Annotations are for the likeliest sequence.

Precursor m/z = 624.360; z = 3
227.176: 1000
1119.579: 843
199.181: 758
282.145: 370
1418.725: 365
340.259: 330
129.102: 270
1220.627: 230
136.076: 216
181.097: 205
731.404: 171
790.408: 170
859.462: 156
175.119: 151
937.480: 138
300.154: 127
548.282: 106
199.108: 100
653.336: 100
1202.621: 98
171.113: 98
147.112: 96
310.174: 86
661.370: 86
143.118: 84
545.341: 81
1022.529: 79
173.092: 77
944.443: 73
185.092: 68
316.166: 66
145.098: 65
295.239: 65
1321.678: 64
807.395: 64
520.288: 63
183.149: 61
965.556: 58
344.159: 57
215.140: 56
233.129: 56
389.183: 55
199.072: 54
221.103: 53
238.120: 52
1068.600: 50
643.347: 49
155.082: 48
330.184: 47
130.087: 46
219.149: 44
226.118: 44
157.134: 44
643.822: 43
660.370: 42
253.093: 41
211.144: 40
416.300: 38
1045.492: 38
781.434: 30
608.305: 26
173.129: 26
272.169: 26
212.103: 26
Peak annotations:
| m/z | ion |
|---|---|
| 227.176 | b2+ |
| 1119.579 | y9+ |
| 199.181 | a2+ |
| 282.145 | PTT-H2O internal |
| 1418.725 | y12+ |
| 340.259 | b3+ |
| 1220.627 | y10+ |
| 136.076 | imm(Y) |
| 181.097 | PT-H2O internal |
| 731.404 | y6+ |
| 859.462 | y7+ |
| 175.119 | y1+ |
| 300.154 | PTT internal |
| 199.108 | PT internal |
| 1202.621 | y10-H2O+ |
| 171.113 | PT-CO internal |
| 545.341 | y4+ |
| 1022.529 | y8+ |
| 1321.678 | y11+ |
| 183.149 | IP-CO internal |
| 389.183 | PYQ internal |
| 643.347 | y5-NH3+ |
| 660.370 | y5+ |
| 211.144 | IP internal |
| 416.300 | y3+ |
Leading candidate: LLIIPTTPYQADEIKR, 99%
Molecular formula: C86H143N21O25
Theoretical neutral mass: 1870.0564 Da
Share of listed intensity explained: 68%
Cleavages seen: 13 of 15
Observed mass: 1870.058 Da
Residues the ladder does not order: I14-K15

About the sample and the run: In terms of species, the sample is from Verticillium dahliae JR2. The study examines how the transcription factor Vta3 of the tomato wilt fungus Verticillium dahliae controls virulence genes and the regulator Mtf1. For proteomics, GFP-Trap pull-downs from the wild type, a free-GFP strain and a Vta3-GFP strain tested whether Mtf1 co-purifies with Vta3. Conditions of this sample: strain: JR2; material: mycelium; medium: potato dextrose medium; time: 5 days growth; extract: GFP-Trap pull-down eluate. Digestion: trypsin. Which instrument? Q Exactive HF. The peak lists were processed by MaxQuant, which moves fragments of known charge to their 1+ m/z.